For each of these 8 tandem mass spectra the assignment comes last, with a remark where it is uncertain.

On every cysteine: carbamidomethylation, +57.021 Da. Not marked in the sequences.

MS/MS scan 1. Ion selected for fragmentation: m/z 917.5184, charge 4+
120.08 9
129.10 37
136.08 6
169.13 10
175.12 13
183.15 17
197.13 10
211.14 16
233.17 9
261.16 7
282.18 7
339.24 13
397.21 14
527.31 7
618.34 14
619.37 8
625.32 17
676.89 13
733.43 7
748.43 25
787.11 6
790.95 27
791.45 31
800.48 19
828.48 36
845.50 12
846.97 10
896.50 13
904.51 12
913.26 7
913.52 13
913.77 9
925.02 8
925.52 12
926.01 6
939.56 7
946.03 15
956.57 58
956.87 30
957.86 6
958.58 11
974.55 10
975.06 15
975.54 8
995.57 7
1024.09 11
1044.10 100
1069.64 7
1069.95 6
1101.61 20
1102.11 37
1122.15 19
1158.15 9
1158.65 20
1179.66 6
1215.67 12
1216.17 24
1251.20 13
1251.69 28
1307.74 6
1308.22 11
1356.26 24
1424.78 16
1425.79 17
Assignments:
120.08	immonium F
136.08	immonium Y
169.13	PV-CO internal
175.12	y(1)
183.15	PL-CO internal
197.13	PV internal
211.14	PL internal
233.17	LF-CO internal
261.16	LF internal
282.18	PLA internal
339.24	PLK internal
397.21	PLAD internal
527.31	b(9)^2
618.34	b(5)
619.37	b(11)^2
625.32	PLADLD internal
676.89	b(12)^2
733.43	b(13)^2
790.95	b(14)^2
791.45	b(14)^2 isotope
800.48	a(7)
828.48	b(7)
846.97	y(14)^2
896.50	y(15)^2
904.51	y(24)^3
913.26	precursor-NH3^4
913.52	precursor-NH3^4 isotope
913.77	precursor-NH3^4 2nd isotope
939.56	y(9)
946.03	y(16)^2
956.57	b(8)
995.57	y(17)^2
1044.10	y(18)^2
1101.61	y(19)^2
1102.11	y(19)^2 isotope
1158.15	y(20)^2
1158.65	y(20)^2 isotope
1215.67	y(21)^2
1216.17	y(21)^2 isotope
1307.74	y(23)^2
1356.26	y(24)^2
First choice: RLFNSPLKPLADLDPVVVTFWYRAPELLLGAR (0.90)
Molecular formula: C174H272N44O43
Calculated monoisotopic mass: 3666.0450 Da

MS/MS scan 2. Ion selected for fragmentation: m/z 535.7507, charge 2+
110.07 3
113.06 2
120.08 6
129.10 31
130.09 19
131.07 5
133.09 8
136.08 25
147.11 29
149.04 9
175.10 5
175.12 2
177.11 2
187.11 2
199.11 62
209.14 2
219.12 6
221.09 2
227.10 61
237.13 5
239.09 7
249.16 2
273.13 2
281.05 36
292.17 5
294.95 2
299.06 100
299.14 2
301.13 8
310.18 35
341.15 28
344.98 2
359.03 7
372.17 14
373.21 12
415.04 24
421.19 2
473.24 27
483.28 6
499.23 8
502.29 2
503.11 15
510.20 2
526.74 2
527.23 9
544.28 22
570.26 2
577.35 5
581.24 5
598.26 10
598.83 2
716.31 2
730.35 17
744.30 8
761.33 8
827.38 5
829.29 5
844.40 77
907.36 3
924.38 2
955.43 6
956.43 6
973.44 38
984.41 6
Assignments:
129.10	y(1)-H2O
130.09	y(1)-NH3
136.08	immonium Y
147.11	y(1)
199.11	a(2)
227.10	b(2)
273.13	NW-CO internal
292.17	y(2)-H2O
301.13	NW internal
310.18	y(2)
341.15	b(3)
372.17	NWA internal
421.19	WAY internal
473.24	y(3)
510.20	b(4)-NH3
526.74	precursor-H2O^2
544.28	y(4)
570.26	a(5)
581.24	b(5)-NH3
598.26	b(5)
730.35	y(5)
744.30	b(6)-NH3
761.33	b(6)
827.38	y(6)-NH3
844.40	y(6)
907.36	b(7)-NH3
955.43	y(7)-H2O
956.43	y(7)-H2O isotope
973.44	y(7)
First choice: PENWAYYK (0.99)
Molecular formula: C52H67N11O14
Calculated monoisotopic mass: 1069.4869 Da
Protein match: N-alpha-acetyltransferase 15, NatA auxiliary subunit (NAA15, Q9BXJ9)
Organism: Homo sapiens

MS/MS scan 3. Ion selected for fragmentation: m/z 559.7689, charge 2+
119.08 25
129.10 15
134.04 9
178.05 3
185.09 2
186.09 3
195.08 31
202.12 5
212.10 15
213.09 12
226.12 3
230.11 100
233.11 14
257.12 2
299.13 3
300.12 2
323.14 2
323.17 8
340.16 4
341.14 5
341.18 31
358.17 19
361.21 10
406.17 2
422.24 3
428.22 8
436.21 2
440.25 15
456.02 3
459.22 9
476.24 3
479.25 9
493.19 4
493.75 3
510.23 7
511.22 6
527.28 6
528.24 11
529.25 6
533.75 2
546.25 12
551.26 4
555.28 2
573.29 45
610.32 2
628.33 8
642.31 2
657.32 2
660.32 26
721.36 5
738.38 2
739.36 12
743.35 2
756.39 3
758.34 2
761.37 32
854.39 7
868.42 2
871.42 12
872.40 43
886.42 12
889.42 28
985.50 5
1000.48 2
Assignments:
134.04	y(1)
185.09	SP internal
202.12	a(2)
212.10	b(2)-H2O
213.09	b(2)-NH3
230.11	b(2)
233.11	y(2)
257.12	QQ internal
300.12	SPD internal
340.16	b(3)-H2O
341.14	b(3)-NH3
341.18	PDK internal
358.17	b(3)
361.21	y(3)
428.22	SPDK internal
436.21	y(8)-H2O^2
440.25	PDKV internal
459.22	b(4)
476.24	y(4)
528.24	b(5)-H2O
546.25	b(5)
551.26	precursor-NH3^2
555.28	y(5)-H2O
573.29	y(5)
642.31	y(6)-H2O
660.32	y(6)
743.35	y(7)-H2O
758.34	b(7)
761.37	y(7)
868.42	b(8)-H2O
871.42	y(8)-H2O
872.40	y(8)-NH3
886.42	b(8)
889.42	y(8)
985.50	b(9)
First choice: TQQTSPDKVD (0.99)
Molecular formula: C45H75N13O20
Calculated monoisotopic mass: 1117.5251 Da
Protein match: N-alpha-acetyltransferase 15, NatA auxiliary subunit (NAA15, Q9BXJ9)
Organism: Homo sapiens

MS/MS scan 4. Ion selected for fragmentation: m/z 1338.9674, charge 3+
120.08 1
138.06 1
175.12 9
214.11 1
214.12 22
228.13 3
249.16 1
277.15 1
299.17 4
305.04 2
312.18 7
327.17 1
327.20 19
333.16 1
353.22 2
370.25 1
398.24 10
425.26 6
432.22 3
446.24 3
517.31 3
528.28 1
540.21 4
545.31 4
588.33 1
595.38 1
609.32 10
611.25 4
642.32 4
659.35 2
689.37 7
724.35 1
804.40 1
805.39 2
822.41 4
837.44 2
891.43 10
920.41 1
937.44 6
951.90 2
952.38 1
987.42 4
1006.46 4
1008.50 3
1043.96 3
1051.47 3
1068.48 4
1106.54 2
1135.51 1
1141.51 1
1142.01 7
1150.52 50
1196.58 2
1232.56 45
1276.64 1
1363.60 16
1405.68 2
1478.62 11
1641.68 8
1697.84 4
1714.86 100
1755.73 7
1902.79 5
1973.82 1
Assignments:
120.08	immonium F
175.12	y(1)
214.12	VN internal
228.13	NL internal
249.16	YL-CO internal
277.15	YL internal
299.17	NIA internal
312.18	y(2)
327.20	VNI internal
333.16	AFN internal
398.24	VNIA internal
425.26	y(3)
432.22	NLFG internal
446.24	NIAF internal
540.21	FNYD internal
588.33	y(4)
689.37	y(5)
804.40	y(6)
891.43	y(7)
951.90	y(15)^2
987.42	y(16)^2
1006.46	y(8)
1043.96	y(17)^2
1135.51	y(9)
1141.51	y(19)-H2O^2
1142.01	y(19)-NH3^2
1150.52	y(19)^2
1232.56	y(10)
1363.60	y(11)
1478.62	y(12)
1641.68	y(13)
1755.73	y(14)
1902.79	y(15)
1973.82	y(16)
First choice: [Acetyl]-LVATNLFGRGMDIERVNIAFNYDMPEDSDTYLHR (0.90)
Molecular formula: C176H268N48O56S2
Calculated monoisotopic mass: 4013.9040 Da
Protein match: Spliceosome RNA helicase DDX39B (DDX39B, Q13838)
Organism: Homo sapiens

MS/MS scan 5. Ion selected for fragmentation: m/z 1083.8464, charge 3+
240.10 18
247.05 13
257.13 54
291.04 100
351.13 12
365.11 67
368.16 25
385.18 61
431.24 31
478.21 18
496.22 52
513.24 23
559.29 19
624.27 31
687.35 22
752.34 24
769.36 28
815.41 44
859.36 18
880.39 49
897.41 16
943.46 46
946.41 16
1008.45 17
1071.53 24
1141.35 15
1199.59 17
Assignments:
240.10	b(2)-NH3
257.13	b(2)
368.16	b(3)-NH3
385.18	b(3)
431.24	y(3)
496.22	b(4)-NH3
513.24	b(4)
559.29	y(4)
624.27	b(5)-NH3
687.35	y(5)
752.34	b(6)-NH3
769.36	b(6)
815.41	y(6)
880.39	b(7)-NH3
897.41	b(7)
943.46	y(7)
1008.45	b(8)-NH3
1071.53	y(8)
1199.59	y(9)
First choice: QQQQQQQQQQQQQQQQQQQQQQQQR with an M+1 precursor (0.70); or something else (0.30)

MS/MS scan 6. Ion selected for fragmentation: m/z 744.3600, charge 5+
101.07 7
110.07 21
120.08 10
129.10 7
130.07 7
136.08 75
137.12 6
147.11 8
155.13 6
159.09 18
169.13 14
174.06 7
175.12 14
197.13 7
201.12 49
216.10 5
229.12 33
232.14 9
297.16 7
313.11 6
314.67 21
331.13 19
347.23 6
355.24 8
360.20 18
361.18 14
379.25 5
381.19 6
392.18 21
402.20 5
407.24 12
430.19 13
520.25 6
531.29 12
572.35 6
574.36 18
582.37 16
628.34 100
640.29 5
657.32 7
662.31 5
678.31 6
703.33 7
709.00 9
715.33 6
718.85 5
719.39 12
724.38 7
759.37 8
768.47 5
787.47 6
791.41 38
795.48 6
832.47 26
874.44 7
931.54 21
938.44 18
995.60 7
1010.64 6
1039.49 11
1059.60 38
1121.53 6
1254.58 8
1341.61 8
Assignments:
136.08	immonium Y
175.12	y(1)
216.10	GGT internal
297.16	b(3)-H2O
314.67	y(6)^2
361.18	y(3)
392.18	DLY internal
520.25	y(9)^2
531.29	y(5)
628.34	y(6)
662.31	y(13)-H2O^2
718.85	y(14)-H2O^2
791.41	y(7)
874.44	y(8)-CH4SO
938.44	y(8)
1039.49	y(9)
1254.58	y(12)
1341.61	y(13)
First choice: NSIMKCDIDIRKDLYANNVLSGGTTM[Oxidation]YPGIADR (0.90)
Molecular formula: C157H257N45O53S3
Calculated monoisotopic mass: 3716.7961 Da

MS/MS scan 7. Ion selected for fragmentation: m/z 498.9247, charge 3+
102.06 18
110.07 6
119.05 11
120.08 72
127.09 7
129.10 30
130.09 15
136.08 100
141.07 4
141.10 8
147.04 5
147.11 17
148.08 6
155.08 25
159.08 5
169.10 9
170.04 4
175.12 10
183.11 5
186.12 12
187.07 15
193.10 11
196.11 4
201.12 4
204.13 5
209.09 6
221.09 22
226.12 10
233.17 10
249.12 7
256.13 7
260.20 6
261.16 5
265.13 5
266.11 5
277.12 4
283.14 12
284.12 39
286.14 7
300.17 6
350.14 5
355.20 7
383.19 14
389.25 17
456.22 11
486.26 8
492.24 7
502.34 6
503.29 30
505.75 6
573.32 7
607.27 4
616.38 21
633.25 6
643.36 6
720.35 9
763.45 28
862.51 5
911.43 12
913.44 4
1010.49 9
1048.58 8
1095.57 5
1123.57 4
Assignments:
102.06	immonium E
120.08	immonium F
127.09	PG-CO internal
136.08	immonium Y
155.08	PG internal
159.08	GE-CO internal
186.12	y(2)-H2O
187.07	GE internal
193.10	a(2)
204.13	y(2)
221.09	b(2)
261.16	y(3)
266.11	GEP-H2O internal
284.12	GEP internal
286.14	GEV internal
300.17	NKG internal
350.14	b(3)
383.19	PGEV internal
389.25	y(4)
486.26	y(5)-NH3
503.29	y(5)
573.32	y(11)^2
616.38	y(6)
633.25	b(6)
763.45	y(7)
862.51	y(8)
1048.58	y(10)
First choice: YGEPGEVFINKGKG (0.99)
Molecular formula: C68H103N17O21
Calculated monoisotopic mass: 1493.7514 Da
Protein match: Splicing factor, proline- and glutamine-rich (SFPQ, P23246)
Organism: Homo sapiens

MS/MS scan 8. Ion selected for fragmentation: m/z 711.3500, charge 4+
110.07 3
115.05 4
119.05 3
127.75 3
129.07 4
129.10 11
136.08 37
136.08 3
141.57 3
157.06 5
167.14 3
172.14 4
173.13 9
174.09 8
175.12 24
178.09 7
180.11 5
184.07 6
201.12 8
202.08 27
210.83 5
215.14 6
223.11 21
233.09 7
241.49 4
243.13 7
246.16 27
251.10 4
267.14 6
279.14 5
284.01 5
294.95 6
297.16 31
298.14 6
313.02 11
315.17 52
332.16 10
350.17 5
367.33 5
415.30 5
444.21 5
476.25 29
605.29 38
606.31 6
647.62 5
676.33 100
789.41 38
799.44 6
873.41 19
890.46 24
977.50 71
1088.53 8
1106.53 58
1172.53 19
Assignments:
110.07	immonium H
175.12	y(1)
215.14	a(2)
243.13	b(2)
246.16	y(2)
476.25	y(4)
605.29	y(5)
676.33	y(6)
789.41	y(7)
890.46	y(8)
977.50	y(9)
1088.53	y(10)-H2O
1106.53	y(10)
First choice: LEIELQ[Deamidated]AQHSMRDALESTLAETEAR (0.40); or LEIELQAQ[Deamidated]HSMRDALESTLAETEAR (0.35); or LEIELQAQHSMRDALESTLAETEAR with an M+1 precursor (0.10)
Protein match: Keratin, type I cuticular Ha5 (KRT35, Q92764)
Organism: Homo sapiens

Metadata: The analysed material came from Homo sapiens. Fragment ions were generated by HCD.